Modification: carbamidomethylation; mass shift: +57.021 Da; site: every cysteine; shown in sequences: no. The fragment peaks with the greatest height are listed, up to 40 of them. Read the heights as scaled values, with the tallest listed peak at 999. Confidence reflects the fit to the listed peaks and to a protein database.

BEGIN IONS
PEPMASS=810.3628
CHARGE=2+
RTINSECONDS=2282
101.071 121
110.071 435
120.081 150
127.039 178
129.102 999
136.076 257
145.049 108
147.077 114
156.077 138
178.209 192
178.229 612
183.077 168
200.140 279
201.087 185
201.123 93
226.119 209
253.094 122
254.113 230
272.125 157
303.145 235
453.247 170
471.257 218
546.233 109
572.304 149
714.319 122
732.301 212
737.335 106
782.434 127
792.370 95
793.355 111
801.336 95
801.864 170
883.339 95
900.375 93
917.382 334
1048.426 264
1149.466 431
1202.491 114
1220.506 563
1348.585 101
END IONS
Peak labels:
y2 303.15
y4 546.23
y6 732.30
y8 917.38
y9 1048.43
y10 1149.47
y11 1220.51
y12 1348.59
b2 201.09
b3 272.13
b5 471.26
b6 572.30
y11-H2O 1202.49
b2-H2O 183.08
b3-H2O 254.11
b5-H2O 453.25
internal AK 200.14
internal DH 253.09
imm(Q) 101.07
imm(H) 110.07
imm(F) 120.08
Peptide: (ac)-ASAKATMGQGEQDHF, 0.99
Modified residues: acetylation on the N-terminus; Formula: C67H102N20O25S; Backbone bonds with an ion: 9 of 14; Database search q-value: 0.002; Precursor neutral mass: 1618.711 Da; Order not fixed by the main ion series: A1-S2, G8-Q9, G10-E11, Q12-D13, H14-F15

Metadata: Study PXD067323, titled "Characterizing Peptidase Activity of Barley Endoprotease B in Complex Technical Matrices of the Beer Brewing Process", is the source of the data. Species listed for the study: Hordeum vulgare subsp. vulgare and Komagataella phaffii. Undigested sample; no protease applied. Acquisition details: instrument Orbitrap Fusion Lumos, fragmentation HCD.